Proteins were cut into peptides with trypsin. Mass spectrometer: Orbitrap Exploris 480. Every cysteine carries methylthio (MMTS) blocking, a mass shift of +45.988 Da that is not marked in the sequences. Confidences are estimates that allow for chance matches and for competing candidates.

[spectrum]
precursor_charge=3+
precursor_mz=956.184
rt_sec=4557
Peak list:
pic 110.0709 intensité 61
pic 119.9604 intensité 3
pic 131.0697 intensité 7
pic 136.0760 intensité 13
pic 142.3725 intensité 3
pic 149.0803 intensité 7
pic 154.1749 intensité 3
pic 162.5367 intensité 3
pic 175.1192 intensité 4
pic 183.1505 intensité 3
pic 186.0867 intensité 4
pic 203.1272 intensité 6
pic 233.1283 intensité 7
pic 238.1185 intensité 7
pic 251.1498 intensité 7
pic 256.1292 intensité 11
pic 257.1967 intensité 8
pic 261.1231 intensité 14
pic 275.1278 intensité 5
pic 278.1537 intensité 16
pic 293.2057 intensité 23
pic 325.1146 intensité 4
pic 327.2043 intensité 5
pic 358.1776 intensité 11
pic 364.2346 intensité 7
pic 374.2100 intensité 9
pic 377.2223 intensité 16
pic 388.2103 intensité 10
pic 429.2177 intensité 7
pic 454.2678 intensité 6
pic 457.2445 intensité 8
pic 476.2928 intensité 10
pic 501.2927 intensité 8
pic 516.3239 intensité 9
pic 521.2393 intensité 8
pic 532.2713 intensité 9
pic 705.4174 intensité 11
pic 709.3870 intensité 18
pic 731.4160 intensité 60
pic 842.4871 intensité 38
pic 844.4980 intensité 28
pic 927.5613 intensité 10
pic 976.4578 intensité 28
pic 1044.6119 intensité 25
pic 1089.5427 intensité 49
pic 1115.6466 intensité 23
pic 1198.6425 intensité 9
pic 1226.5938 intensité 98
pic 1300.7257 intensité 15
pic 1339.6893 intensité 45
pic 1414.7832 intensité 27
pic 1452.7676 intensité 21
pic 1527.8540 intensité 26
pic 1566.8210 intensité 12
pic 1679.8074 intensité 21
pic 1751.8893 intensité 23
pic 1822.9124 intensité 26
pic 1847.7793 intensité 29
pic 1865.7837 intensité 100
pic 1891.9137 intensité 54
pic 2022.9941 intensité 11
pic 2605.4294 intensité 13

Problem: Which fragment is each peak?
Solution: y2 +MK (278.1537); y3 +V (377.2223); y4 +V (476.2928); y7 +PSA (731.4160); y8 +L (844.4980); y10 +SI (1044.6119); y11 +A (1115.6466); y13 +NA (1300.7257); y14 +N (1414.7832); y15 +I (1527.8540); b2 +YP (261.1231); b3 +L (374.2100); b4 +M(+15.99) (521.2393); b10 (976.4578); b11 +I (1089.5427); b12 +H (1226.5938); b13 +I (1339.6893); b14 +I (1452.7676); b15 +N (1566.8210); b17 +NA (1751.8893); b18 +A (1822.9124); b4-CH4SO (457.2445); b19-H2O (1891.9137); a2 (233.1283); int. AN (186.0867); int. PSA-H2O (238.1185); int. IH (251.1498); int. PSA (256.1292); int. PLM(+15.99) (358.1776); int. IHI (364.2346); int. PLM(+15.99)A (429.2177); int. PSAVV (454.2678); H immonium (110.0709); Y immonium (136.0760)

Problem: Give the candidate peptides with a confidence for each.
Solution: YPLM(+15.99)AGAAANIHIINNAASILPSAVVMK
Probability: 98%